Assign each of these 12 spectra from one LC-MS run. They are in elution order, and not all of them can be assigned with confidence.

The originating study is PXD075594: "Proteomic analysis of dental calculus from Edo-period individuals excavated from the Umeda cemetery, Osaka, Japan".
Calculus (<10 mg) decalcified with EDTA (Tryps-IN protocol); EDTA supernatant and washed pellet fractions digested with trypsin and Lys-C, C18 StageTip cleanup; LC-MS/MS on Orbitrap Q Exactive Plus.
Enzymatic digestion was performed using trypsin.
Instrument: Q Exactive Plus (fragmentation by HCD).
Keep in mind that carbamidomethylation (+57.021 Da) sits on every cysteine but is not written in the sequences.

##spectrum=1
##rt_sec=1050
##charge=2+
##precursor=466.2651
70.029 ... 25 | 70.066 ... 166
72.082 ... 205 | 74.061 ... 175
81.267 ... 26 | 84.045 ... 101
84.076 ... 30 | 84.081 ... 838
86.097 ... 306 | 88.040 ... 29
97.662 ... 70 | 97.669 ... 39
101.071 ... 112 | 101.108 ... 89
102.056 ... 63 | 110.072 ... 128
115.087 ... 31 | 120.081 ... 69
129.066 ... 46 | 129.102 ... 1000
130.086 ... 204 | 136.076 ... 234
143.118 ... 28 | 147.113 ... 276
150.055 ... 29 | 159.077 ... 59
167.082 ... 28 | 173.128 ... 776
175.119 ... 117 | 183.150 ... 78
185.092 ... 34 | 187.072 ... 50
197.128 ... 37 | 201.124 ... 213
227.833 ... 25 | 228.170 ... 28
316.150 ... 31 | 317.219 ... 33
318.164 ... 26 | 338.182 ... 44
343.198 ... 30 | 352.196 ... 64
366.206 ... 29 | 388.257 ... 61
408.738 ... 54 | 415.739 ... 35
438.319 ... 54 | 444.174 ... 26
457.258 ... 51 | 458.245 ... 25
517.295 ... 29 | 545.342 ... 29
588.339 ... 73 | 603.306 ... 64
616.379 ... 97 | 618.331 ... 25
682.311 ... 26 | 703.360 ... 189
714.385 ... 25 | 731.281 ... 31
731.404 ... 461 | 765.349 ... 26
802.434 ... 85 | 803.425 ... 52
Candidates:
1. TVDALREK (80%)
Matched peaks: Imm-V (72.082); a1 (74.061); Imm-E-H2O (84.045); Imm-K-NH3 (84.081); Imm-L/I (86.097); Imm-D (88.040); Imm-K (101.108); Imm-E (102.056); y1-H2O (129.102); y1-NH3 (130.086); y1 (147.113); a2 (173.128); b2 (201.124); b3 (316.150); y6²⁺ (366.206); y7²⁺ (415.739); precursor-H2O²⁺ (457.258); y4 (545.342); y5 (616.379); y6-NH3 (714.385); y6 (731.404)

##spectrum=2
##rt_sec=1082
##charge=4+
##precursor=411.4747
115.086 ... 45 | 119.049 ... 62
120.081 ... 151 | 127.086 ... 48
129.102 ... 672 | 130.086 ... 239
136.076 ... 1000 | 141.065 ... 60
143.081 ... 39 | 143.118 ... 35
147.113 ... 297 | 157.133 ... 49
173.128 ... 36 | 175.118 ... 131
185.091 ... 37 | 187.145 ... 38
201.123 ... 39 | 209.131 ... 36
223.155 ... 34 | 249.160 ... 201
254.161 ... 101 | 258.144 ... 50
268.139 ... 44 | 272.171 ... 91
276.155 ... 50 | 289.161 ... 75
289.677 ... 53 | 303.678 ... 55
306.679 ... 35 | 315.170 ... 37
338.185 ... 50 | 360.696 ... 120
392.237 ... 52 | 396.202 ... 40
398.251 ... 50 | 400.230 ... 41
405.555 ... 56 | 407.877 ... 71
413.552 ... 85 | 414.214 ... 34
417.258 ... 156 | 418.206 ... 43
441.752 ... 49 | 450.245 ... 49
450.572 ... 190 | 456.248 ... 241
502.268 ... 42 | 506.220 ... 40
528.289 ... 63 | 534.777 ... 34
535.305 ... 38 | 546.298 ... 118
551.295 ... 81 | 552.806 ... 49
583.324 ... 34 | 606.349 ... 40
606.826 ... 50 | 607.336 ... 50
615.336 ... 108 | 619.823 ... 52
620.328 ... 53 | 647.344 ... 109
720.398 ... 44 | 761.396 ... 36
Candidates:
1. YLHARGIANTENRK (95%)
Mass error: -0.1 ppm
Bond coverage: 7 of 13
Matched peaks: y1-H2O (129.102); y1-NH3 (130.086); Imm-Y (136.076); y1 (147.113); y3²⁺ (209.131); a2 (249.160); y5-H2O²⁺ (315.170); b3-H2O (396.202); ARGI internal (398.251); y3-NH3 (400.230); b3 (414.214); y3 (417.258); b8²⁺ (441.752); y12³⁺ (456.248); y4-H2O (528.289); y4 (546.298); y11-NH3²⁺ (606.826); y11²⁺ (615.336); y5 (647.344); y6 (761.396)

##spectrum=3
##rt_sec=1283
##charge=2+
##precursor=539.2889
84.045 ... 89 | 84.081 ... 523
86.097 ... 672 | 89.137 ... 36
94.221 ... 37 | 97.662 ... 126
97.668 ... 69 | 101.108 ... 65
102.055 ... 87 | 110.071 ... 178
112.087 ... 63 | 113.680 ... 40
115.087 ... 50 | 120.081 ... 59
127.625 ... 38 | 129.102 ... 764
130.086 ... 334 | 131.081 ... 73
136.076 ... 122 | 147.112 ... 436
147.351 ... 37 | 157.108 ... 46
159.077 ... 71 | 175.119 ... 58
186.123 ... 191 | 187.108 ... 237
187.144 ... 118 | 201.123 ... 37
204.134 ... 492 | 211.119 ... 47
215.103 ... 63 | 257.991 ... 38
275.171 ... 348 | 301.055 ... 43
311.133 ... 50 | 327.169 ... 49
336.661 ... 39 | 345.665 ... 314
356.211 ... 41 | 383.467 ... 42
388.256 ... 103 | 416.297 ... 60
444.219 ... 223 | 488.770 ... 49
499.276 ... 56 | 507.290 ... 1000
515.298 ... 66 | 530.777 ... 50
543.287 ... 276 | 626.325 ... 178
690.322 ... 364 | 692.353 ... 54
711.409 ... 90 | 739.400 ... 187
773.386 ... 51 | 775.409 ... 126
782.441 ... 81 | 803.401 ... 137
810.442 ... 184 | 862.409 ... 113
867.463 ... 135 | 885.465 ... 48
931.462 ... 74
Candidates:
1. RATDVM[+15.9949]IAGK (85%)
Mass error: -1.5 ppm
Bond coverage: 6 of 9
Matched peaks: Imm-K-NH3 (84.081); Imm-L/I (86.097); Imm-K (101.108); Imm-R-NH3 (112.087); y1-H2O (129.102); y1-NH3 (130.086); y1 (147.112); y2-H2O (186.123); y2-NH3 (187.108); y2 (204.134); b2-NH3 (211.119); DV internal (215.103); y3 (275.171); b6-H2O²⁺ (336.661); b6²⁺ (345.665); y4 (388.256); b4 (444.219); precursor-CH4SO²⁺ (507.290); precursor-NH3²⁺ (530.777); b5 (543.287); b6-CH4SO (626.325); b6 (690.322); a7 (775.409); b7 (803.401); b8-CH4SO (810.442); b9-CH4SO (867.463); b9 (931.462)

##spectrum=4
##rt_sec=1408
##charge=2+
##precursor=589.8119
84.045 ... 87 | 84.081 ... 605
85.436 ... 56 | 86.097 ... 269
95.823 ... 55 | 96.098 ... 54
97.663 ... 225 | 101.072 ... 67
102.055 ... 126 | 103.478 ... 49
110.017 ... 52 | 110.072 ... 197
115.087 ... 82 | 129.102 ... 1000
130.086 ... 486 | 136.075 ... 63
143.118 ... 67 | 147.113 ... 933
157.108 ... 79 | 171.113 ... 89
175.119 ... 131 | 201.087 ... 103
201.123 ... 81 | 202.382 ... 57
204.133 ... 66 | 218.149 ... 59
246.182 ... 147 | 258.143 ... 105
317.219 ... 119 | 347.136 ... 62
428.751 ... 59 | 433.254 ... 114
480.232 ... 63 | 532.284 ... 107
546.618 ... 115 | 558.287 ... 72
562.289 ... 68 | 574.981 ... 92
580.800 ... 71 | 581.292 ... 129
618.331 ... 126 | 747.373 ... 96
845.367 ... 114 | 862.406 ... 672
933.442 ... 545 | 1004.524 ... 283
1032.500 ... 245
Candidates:
1. RYIGQEDAVK (95%)
Mass error: +0.1 ppm
Bond coverage: 6 of 9
Matched peaks: Imm-E-H2O (84.045); Imm-K-NH3 (84.081); Imm-L/I (86.097); Imm-Q (101.072); Imm-E (102.055); y1-H2O (129.102); y1-NH3 (130.086); Imm-Y (136.075); IG-CO internal (143.118); y1 (147.113); IG internal (171.113); y2 (246.182); y3 (317.219); b3 (433.254); precursor-H2O²⁺ (580.800); precursor-NH3²⁺ (581.292); b5 (618.331); b6 (747.373); b7-NH3 (845.367); b7 (862.406); b8 (933.442); y9-H2O (1004.524); b9 (1032.500)

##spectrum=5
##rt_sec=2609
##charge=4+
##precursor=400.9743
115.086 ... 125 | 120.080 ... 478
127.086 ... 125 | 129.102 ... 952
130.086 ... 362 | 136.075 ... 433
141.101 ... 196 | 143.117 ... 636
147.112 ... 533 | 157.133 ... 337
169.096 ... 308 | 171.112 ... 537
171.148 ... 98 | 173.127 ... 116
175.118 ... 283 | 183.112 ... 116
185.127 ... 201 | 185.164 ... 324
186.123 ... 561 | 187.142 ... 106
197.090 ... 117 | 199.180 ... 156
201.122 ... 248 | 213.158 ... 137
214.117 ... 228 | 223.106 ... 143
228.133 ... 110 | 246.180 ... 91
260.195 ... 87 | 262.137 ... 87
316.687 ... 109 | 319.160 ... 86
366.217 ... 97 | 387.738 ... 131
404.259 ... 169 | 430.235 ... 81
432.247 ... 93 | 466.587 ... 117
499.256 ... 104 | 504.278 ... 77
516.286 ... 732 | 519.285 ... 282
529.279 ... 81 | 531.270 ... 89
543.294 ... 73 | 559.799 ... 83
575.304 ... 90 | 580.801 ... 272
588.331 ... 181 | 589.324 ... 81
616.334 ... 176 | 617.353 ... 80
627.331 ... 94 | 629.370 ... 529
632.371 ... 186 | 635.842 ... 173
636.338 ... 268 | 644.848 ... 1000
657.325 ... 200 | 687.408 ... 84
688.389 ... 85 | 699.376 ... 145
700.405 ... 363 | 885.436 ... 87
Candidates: unassigned

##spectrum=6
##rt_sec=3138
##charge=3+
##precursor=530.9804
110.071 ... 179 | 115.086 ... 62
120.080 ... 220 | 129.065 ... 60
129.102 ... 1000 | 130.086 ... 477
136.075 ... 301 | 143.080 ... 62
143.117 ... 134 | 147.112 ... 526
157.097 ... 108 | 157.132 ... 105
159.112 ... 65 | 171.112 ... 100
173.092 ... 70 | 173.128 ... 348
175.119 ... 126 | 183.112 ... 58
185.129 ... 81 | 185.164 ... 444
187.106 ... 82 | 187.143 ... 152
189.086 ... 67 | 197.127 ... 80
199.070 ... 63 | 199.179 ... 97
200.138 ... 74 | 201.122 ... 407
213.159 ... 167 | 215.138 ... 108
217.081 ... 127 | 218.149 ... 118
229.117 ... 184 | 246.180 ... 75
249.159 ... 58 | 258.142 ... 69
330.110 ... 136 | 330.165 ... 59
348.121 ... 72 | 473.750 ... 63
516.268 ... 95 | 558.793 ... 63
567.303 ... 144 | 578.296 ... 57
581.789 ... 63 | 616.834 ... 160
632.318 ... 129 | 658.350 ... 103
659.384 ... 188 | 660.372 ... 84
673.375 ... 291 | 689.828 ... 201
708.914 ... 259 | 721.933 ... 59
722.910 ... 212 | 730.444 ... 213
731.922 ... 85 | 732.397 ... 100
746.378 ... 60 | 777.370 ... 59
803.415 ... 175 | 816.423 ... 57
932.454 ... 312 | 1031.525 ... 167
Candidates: none found

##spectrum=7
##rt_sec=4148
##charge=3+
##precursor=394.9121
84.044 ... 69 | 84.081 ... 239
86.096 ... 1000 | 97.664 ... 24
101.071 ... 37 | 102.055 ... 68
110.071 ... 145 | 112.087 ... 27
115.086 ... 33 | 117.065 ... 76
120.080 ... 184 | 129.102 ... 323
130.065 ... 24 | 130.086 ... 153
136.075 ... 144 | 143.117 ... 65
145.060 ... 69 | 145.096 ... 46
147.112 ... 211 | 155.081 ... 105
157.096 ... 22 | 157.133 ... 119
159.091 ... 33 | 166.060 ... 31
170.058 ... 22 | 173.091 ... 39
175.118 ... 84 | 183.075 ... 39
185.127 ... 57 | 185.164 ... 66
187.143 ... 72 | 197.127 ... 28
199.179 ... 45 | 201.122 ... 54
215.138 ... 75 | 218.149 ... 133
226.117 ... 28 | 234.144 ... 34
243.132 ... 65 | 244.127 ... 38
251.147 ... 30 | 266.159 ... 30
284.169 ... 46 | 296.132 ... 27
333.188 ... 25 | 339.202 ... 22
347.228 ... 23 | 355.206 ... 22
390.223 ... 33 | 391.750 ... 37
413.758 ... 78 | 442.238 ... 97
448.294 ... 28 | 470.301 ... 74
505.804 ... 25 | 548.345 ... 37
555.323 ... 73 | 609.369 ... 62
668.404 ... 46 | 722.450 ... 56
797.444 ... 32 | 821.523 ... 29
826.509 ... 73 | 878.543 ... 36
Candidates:
1. SGVLPRIIEAK (90%)
Mass error: +1.1 ppm
Bond coverage: 6 of 10
Matched peaks: Imm-E-H2O (84.044); Imm-K-NH3 (84.081); Imm-L/I (86.096); Imm-E (102.055); Imm-R-NH3 (112.087); a2 (117.065); y1-H2O (129.102); y1-NH3 (130.086); b2 (145.060); y1 (147.112); y2-NH3 (201.122); y2 (218.149); b3-H2O (226.117); b3 (244.127); b4-H2O (339.202); y7²⁺ (413.758); y8²⁺ (470.301); y10²⁺ (548.345); PRIIE internal (609.369); y7 (826.509)
Likely also present: EAALELLSAHK, charge 3, m/z 394.56; its peaks: y2 (284.169); y3 (355.206); y4 (442.238); y5 (555.323); y6 (668.404); y7 (797.444)

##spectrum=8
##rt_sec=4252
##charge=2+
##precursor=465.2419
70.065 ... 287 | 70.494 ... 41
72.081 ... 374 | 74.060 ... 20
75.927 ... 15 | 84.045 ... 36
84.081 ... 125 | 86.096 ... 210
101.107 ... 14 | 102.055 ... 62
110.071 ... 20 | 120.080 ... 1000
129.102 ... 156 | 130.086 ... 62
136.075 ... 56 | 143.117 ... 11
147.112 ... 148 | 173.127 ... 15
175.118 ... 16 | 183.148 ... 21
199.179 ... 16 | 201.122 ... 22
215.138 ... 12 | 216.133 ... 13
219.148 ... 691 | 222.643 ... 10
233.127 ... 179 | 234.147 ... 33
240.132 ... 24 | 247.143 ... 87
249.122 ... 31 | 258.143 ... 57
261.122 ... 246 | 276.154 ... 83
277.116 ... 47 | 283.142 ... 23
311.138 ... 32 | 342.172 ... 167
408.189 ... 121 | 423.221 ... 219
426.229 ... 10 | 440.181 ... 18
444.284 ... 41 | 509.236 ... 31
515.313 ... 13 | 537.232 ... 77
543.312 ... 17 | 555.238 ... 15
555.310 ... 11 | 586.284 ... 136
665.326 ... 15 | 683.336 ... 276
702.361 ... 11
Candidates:
1. FVPYFEK (85%)
Mass error: -0.2 ppm
Bond coverage: 5 of 6
Matched peaks: Imm-P (70.065); Imm-V (72.081); Imm-E-H2O (84.045); Imm-K-NH3 (84.081); Imm-K (101.107); Imm-E (102.055); Imm-F (120.080); y1-H2O (129.102); y1-NH3 (130.086); Imm-Y (136.075); y1 (147.112); a2 (219.148); PY-CO internal (233.127); b2 (247.143); FE-CO internal (249.122); y2-H2O (258.143); PY internal (261.122); y2 (276.154); FE internal (277.116); YF-CO internal (283.142); YF internal (311.138); y5²⁺ (342.172); PYF internal (408.189); y3 (423.221); YFE internal (440.181); PYFE internal (537.232); y4 (586.284); y5-H2O (665.326); y5 (683.336)

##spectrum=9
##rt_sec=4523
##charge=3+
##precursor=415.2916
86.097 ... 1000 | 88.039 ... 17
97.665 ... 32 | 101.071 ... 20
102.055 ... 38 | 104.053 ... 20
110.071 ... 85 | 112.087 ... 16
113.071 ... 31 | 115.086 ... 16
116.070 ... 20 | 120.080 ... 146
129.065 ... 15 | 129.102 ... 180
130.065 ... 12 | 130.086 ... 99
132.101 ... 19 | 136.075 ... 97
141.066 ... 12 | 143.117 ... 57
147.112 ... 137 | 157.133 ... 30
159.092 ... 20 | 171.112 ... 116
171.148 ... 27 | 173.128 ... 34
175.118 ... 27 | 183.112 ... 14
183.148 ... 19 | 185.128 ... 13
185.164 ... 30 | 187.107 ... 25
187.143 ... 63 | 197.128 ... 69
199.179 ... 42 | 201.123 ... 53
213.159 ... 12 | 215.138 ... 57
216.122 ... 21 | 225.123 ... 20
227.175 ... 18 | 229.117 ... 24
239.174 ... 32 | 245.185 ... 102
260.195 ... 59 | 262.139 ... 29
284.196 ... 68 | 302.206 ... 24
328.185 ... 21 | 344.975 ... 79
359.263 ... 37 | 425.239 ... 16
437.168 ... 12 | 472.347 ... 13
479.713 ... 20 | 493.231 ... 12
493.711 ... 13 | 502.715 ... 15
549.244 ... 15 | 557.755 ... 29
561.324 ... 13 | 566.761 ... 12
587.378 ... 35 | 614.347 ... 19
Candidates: none found

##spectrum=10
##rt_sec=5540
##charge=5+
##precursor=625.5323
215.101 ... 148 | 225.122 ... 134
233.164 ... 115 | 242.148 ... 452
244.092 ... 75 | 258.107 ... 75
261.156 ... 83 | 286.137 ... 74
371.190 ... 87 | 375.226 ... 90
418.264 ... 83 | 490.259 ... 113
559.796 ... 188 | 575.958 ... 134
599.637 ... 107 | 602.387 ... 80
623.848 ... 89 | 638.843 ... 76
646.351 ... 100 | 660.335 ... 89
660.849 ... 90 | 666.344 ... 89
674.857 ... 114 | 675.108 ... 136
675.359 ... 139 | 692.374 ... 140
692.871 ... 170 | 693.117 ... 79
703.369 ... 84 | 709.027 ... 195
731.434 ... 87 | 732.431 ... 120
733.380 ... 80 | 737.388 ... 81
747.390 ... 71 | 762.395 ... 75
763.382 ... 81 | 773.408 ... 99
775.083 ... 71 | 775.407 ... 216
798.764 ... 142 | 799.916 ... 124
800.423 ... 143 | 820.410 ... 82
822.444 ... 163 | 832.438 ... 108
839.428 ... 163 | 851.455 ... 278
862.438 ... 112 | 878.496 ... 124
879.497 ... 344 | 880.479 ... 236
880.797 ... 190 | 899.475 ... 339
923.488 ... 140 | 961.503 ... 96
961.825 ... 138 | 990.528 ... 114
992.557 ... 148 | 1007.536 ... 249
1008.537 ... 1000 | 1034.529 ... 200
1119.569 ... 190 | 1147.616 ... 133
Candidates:
1. AAVDAGSSAAARVGELVSQHVIPRPHGDVEK (99%)
Mass error: +1.0 ppm
Bond coverage: 15 of 30
Matched peaks: b3 (242.148); DAG internal (244.092); AVD internal (286.137); y3 (375.226); y4 (490.259); y11²⁺ (623.848); y18³⁺ (666.344); y12²⁺ (692.374); y12²⁺ iso1 (692.871); y13-H2O²⁺ (747.390); y7-H2O (763.382); y21³⁺ (775.083); y22³⁺ (798.764); y14²⁺ (799.916); y14²⁺ iso1 (800.423); y23³⁺ (822.444); y24³⁺ (851.455); b19-NH3²⁺ (862.438); y25³⁺ (880.479); y26³⁺ (899.475); y28³⁺ (961.503); y18-NH3²⁺ (990.528); y9 (1034.529); y10 (1147.616)

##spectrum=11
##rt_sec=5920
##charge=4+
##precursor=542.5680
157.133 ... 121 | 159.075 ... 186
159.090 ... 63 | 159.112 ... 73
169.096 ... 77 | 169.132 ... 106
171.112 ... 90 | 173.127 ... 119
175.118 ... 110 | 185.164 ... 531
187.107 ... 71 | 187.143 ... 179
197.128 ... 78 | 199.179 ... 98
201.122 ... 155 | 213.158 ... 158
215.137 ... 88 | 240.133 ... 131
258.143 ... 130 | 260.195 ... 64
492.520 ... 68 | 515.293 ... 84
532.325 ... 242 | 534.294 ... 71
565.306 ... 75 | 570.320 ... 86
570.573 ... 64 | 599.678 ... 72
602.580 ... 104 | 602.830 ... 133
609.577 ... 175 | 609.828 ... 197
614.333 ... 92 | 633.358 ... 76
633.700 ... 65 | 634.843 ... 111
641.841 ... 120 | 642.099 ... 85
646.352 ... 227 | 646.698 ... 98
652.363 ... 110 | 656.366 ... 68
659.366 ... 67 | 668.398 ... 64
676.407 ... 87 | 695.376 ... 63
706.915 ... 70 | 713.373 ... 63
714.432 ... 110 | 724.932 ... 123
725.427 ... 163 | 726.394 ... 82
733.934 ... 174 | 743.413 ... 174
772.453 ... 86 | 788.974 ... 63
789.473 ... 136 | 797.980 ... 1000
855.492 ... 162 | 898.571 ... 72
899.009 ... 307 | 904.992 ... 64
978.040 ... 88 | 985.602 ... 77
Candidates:
1. VLGTSDPEAVRTVLRAELLK (85%)
Mass error: +2.6 ppm
Bond coverage: 7 of 19
Matched peaks: a2 (185.164); y3²⁺ (187.143); b2 (213.158); y2 (260.195); y14³⁺ (532.325); y16³⁺ (599.678); y17³⁺ (633.358); y18³⁺ (652.363); y14-H2O²⁺ (788.974); y14-NH3²⁺ (789.473); y14²⁺ (797.980); y15²⁺ (855.492); y16²⁺ (899.009); y18²⁺ (978.040)

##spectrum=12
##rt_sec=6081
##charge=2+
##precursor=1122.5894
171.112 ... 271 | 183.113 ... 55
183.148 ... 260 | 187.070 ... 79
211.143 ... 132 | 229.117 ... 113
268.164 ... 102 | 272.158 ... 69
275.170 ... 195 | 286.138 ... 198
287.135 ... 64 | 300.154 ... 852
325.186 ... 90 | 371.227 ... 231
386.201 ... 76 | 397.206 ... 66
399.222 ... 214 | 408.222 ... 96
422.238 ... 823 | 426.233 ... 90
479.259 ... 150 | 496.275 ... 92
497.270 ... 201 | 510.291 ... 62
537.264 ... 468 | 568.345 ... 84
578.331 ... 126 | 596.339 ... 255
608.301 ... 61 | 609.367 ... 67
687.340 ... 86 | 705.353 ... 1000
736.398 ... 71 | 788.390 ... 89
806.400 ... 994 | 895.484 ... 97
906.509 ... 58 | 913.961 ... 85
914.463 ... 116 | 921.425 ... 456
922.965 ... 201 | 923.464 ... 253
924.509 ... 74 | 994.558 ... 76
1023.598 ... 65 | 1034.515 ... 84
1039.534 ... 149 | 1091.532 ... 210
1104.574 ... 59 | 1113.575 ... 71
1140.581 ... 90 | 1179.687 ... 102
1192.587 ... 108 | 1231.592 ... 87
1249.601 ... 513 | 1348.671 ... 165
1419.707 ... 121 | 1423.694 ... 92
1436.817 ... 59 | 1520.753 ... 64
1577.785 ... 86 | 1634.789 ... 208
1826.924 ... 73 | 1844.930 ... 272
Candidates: none found
A peptide near this m/z would explain some peaks: LGEVPIGGTAVGTGLNTPADFGAK, charge 2, m/z 1121.59; its peaks: b2 (171.112); y3 (275.170); b3 (300.154); b4 (399.222); y4 (422.238); b5 (496.275); y5 (537.264); y6 (608.301); y7 (705.353); y8 (806.400); b10 (895.484); b11 (994.558)